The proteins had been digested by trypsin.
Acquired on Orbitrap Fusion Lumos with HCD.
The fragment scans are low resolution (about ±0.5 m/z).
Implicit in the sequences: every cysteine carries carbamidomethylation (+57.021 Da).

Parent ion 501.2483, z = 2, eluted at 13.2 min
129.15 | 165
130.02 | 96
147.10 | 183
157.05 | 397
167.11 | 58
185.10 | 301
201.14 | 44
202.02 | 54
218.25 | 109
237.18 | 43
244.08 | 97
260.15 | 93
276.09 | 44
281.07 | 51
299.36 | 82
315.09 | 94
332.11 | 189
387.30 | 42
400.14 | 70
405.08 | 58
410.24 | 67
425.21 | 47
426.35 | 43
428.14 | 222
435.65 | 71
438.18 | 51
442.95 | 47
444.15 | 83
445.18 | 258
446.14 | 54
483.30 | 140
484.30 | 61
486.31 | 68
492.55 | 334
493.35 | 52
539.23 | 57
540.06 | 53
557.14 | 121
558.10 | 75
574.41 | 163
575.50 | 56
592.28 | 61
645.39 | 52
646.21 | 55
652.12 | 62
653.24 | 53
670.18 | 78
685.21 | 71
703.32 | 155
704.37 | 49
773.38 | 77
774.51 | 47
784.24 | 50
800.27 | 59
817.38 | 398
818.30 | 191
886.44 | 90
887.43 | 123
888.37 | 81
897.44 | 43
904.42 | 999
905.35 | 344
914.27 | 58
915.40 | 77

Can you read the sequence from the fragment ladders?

In neutral form, the 2+ precursor at m/z 501.2483 has a mass of 1000.482 Da.

y series, C-terminal end first, starting from the mass of water plus a proton (19.018):
y1 147.10: +128.08 = K/Q
y2 218.25: +71.15 = A
y3 332.11: +113.86 = N
y4 445.18: +113.07 = L/I
y5 574.41: +129.23 = E
y6 703.32: +128.91 = E
y7 817.38: +114.06 = N
y8 904.42: +87.04 = S
The gap from the last y ion to the whole peptide (MH+) is 97.07, which corresponds to P

b ladder from the N-terminus, baseline proton = 1.007:
b2 185.10: +184.09 = a mass that would fit A + L/I, or P + S
b4 428.14: +243.04 = a mass that would fit D + K/Q, or E + N, or G + W, or R + S
b5 557.14: +129.00 = E
b6 670.18: +113.04 = L/I
b7 784.24: +114.06 = N
Last b ion to MH+ minus water: 199.24 = a mass that would fit A + K/Q

The matched peptide is PSNEELNAK, calculated mass 1000.483 Da. Caveat: nothing in these steps tells L from I or K from Q.

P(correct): 0.99
What each peak is: 904.42 is y8, 817.38 is y7, 157.05 is a2, 905.35 is y8 isotope, 492.55 is prec-H2O++, 185.10 is b2, 445.18 is y4, 428.14 is b4, 818.30 is y7 isotope, 332.11 is y3, 147.10 is y1, 129.15 is y1-H2O, 574.41 is y5, 703.32 is y6, 887.43 is y8-NH3, 557.14 is b5, 218.25 is y2, 315.09 is y3-NH3, 886.44 is y8-H2O, 888.37 is y8-NH3 isotope, 670.18 is b6, 410.24 is b4-H2O, 800.27 is y7-NH3, 167.11 is b2-H2O, 539.23 is b5-H2O, 575.50 is y5 isotope, 446.14 is y4 isotope, 281.07 is b3-H2O, 784.24 is b7, 704.37 is y6 isotope, 201.14 is y2-NH3